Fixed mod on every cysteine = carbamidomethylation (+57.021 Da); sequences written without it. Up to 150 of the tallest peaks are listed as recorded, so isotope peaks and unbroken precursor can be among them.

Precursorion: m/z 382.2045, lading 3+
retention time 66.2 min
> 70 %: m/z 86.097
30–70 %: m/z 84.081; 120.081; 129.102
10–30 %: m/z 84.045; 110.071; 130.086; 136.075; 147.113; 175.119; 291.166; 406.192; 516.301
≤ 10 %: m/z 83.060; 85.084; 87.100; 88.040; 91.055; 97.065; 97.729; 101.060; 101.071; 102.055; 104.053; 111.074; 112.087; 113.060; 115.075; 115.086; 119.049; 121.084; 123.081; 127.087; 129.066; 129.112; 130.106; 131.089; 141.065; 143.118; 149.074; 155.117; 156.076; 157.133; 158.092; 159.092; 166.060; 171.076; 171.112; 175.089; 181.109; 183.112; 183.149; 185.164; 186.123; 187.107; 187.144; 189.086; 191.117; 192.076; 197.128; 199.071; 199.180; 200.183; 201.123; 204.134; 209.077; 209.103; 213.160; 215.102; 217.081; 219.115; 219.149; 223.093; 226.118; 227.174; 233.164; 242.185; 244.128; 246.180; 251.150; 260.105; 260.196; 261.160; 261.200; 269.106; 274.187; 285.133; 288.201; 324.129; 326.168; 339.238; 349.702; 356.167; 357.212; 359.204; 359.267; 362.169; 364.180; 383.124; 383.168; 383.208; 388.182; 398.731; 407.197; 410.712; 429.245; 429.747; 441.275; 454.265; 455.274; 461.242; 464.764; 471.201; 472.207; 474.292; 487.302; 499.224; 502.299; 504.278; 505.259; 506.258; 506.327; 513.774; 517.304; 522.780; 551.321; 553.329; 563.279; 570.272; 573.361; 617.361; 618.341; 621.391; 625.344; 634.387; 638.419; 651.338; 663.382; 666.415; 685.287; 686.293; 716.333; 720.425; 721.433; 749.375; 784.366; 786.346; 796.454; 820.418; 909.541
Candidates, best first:
  TDAHFVDVIK (99%)
Formula: C52H81N13O16 | Monoisotopic mass: 1143.5924 Da | Bonds covered: 8 of 9 | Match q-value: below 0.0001 | Order taken from the database: T1-D2
Fragment assignments: 86.10 -> immonium L/I, 129.10 -> y1-H2O, 120.08 -> immonium F, 84.08 -> immonium K-NH3, 147.11 -> y1, 130.09 -> y1-NH3, 110.07 -> immonium H, 260.20 -> y2, 720.43 -> y6, 324.13 -> int(DAH), 429.25 -> y7++, 87.10 -> immonium L/I isotope, 88.04 -> immonium D, 130.11 -> y1-H2O isotope, 362.17 -> int(FVD), 121.08 -> immonium F isotope, 573.36 -> y5, 499.22 -> int(HFVD), 359.27 -> y3, 189.09 -> a2, 85.08 -> immonium K-NH3 isotope, 721.43 -> y6 isotope, 242.19 -> y2-H2O, 217.08 -> b2, 464.76 -> y8++, 786.35 -> b7, 131.09 -> y1-NH3 isotope, 199.07 -> b2-H2O, 261.20 -> y2 isotope, 429.75 -> y7++ isotope, 474.29 -> y4, 111.07 -> immonium H isotope
Further peaks fit a co-eluting peptide: DKPLKDVIIVDSGK, 4+, precursor 382.48. Ions: 204.13 -> y2, 244.13 -> b2, 291.17 -> y3, 406.19 -> y4, 454.27 -> b4, 505.26 -> y5, 618.34 -> y6, 796.45 -> b7, 909.54 -> b8

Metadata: Sample organism: Mus musculus. Whole brain lysed in RIPA, reduced, alkylated, chloroform/methanol precipitated, LysC/trypsin digested, C18 desalted; nanoLC (nanoACQUITY C18, 180 min gradient) on Q Exactive Plus, data-dependent top-20 HCD, label-free quantification. Conditions of this sample: material: whole brain; genotype: microglia-specific Grb2 knockout (Cx3cr1-Cre Grb2 fl/fl); health: hydrocephalus. Proteolysis: trypsin. Recorded with HCD fragmentation (instrument: Q Exactive Plus).